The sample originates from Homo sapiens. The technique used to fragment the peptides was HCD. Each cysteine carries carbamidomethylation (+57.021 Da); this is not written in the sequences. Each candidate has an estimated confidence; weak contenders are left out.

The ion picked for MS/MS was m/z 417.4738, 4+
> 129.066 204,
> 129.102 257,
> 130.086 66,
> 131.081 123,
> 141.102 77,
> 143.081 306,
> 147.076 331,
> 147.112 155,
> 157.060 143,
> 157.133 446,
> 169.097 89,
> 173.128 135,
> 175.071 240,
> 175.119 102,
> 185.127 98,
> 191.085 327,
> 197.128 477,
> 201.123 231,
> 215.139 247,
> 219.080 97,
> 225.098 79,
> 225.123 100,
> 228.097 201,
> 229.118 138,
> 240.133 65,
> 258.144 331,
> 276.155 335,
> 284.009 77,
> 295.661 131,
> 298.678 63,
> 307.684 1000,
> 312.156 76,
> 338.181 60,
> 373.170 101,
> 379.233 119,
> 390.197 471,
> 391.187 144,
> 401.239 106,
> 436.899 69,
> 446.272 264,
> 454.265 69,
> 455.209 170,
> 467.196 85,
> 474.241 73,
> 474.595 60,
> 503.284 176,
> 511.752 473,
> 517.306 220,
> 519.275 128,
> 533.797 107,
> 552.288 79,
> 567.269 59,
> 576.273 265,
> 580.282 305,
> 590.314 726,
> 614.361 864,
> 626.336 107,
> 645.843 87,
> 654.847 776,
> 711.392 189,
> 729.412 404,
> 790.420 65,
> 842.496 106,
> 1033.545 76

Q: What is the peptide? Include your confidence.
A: SSALGGQSHLPIKDEK
Chance of being right: 99%
Other contenders: none

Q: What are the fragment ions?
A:
y1 147.112
y2 276.155
y4 519.275
y6 729.412
y7 842.496
y9²⁺ 533.797
y11²⁺ 626.336
y12²⁺ 654.847
y12³⁺ 436.899
y13²⁺ 711.392
y13³⁺ 474.595
y15²⁺ 790.420
b2 175.071
y1-H2O 129.102
y1-NH3 130.086
y2-H2O 258.144
y3-H2O 373.170
y12-H2O²⁺ 645.843
b2-H2O 157.060
b3-H2O 228.097
a2 147.076
internal-AL-CO 157.133
internal-AL 185.127
internal-SH 225.098
internal-SHL 338.181
internal-PIKD 454.265